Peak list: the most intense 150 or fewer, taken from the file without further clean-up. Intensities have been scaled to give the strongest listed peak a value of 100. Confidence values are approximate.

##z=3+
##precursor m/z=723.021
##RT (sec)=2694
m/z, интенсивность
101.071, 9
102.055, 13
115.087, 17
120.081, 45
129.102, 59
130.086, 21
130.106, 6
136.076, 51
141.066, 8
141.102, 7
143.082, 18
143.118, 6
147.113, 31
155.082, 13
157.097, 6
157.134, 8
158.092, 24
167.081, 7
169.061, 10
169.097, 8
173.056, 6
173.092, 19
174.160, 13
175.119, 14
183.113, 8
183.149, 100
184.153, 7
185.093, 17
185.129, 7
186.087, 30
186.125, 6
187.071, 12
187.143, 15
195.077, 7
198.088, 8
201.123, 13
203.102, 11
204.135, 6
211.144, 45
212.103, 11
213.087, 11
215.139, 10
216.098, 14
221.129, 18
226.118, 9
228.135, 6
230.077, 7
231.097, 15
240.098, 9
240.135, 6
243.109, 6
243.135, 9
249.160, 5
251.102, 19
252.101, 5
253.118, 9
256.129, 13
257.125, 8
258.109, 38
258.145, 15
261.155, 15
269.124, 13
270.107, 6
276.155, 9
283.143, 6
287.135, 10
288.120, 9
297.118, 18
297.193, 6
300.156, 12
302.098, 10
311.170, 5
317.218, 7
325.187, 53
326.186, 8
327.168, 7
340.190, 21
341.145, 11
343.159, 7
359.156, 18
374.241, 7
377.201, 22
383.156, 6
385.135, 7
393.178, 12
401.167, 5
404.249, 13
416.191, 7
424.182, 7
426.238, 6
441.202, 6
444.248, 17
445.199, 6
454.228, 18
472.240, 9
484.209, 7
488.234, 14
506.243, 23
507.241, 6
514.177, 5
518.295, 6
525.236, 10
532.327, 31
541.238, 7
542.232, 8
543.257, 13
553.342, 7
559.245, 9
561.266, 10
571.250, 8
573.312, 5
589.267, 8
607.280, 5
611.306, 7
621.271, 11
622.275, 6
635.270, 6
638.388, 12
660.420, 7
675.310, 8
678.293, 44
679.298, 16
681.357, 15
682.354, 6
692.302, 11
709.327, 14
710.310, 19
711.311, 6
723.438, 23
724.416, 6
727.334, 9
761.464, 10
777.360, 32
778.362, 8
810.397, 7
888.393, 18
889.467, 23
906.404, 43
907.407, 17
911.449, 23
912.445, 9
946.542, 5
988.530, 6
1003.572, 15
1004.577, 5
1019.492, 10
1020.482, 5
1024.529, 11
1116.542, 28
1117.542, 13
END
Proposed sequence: NATNTGPAPINPIEVGDETEK
Chance of being right: 99%
Modifications: none; Bonds covered: 14 of 20; Protein: GH08048p (Dmel\CG1774, Q9V9W4); Species: Drosophila melanogaster
Interpreted peaks:
147.113  y(1)
276.155  y(2)
377.201  y(3)
506.243  y(4)
621.271  y(5)
678.293  y(6)
777.360  y(7)
906.404  y(8)
1019.492  y(9)
1116.542  y(10)
186.087  b(2)
287.135  b(3)
559.245  b(6)
727.334  b(8)
129.102  y(1)-H2O
130.086  y(1)-NH3
258.145  y(2)-H2O
488.234  y(4)-H2O
888.393  y(8)-H2O
607.280  y(11)-NH3++
169.061  b(2)-NH3
269.124  b(3)-H2O
270.107  b(3)-NH3
484.209  b(5)-H2O
541.238  b(6)-H2O
709.327  b(8)-H2O
710.310  b(8)-NH3
158.092  a(2)
226.118  internal-GPA
256.129  internal-TGP
302.098  internal-GDE
325.187  internal-PIN
327.168  internal-TGPA
401.167  internal-EVGD
454.228  internal-NPIE
611.306  internal-PIEVGD
102.055  E immonium
130.106  y(1)-H2O isotope
622.275  y(5) isotope
679.298  y(6) isotope
711.311  b(8)-NH3 isotope
778.362  y(7) isotope
907.407  y(8) isotope
1117.542  y(10) isotope

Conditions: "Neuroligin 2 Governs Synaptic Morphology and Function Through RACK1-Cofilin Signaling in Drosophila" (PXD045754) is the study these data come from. The sample was sourced from Drosophila melanogaster. Pull-down of protein complexes from Drosophila adult head lysates with GFP-Trap agarose or GST antibody plus Protein A/G agarose; trypsin digestion; LC-MS/MS on Q Exactive; searched against UniProt Drosophila proteins. The sample: extract: affinity pull-down. Peptides were generated by digestion with trypsin. These are HCD spectra acquired on Q Exactive.